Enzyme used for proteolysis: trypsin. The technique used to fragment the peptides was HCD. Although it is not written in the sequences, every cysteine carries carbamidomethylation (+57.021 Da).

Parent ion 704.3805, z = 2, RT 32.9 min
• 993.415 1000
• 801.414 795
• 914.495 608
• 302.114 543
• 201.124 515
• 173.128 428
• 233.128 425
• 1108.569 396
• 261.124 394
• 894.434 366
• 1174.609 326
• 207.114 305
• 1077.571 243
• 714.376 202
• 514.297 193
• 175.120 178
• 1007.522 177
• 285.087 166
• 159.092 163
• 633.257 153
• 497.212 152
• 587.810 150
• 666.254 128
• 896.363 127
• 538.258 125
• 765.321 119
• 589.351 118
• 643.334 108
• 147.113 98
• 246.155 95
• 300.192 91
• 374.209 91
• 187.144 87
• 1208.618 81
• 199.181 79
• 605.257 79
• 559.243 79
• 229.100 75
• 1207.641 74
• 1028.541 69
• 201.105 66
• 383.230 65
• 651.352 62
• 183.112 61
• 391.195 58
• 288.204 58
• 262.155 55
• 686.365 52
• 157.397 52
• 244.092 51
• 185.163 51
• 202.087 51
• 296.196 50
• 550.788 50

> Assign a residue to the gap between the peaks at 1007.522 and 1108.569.
The gap is 101.047, which matches threonine (T), residue mass 101.048.

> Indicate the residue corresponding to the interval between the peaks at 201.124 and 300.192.
The residue mass of valine (V) is 99.068, which matches the gap of 99.068.

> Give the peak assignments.
b2 201.12, a2 173.13, y9 1108.57, y7 894.43, y1 175.12, y8 1007.52, y4 538.26, y2 246.16, b3 300.19, y10 1207.64, b4-H2O 383.23, y5 651.35, b2-H2O 183.11

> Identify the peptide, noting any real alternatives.
SLVTINELYEAR 99%
Another precursor seems to contribute: WDIPMVCDESR (2+, m/z 704.31): b2 302.11, y3 391.20, y5 666.25, y6 765.32, y7 896.36, y8 993.42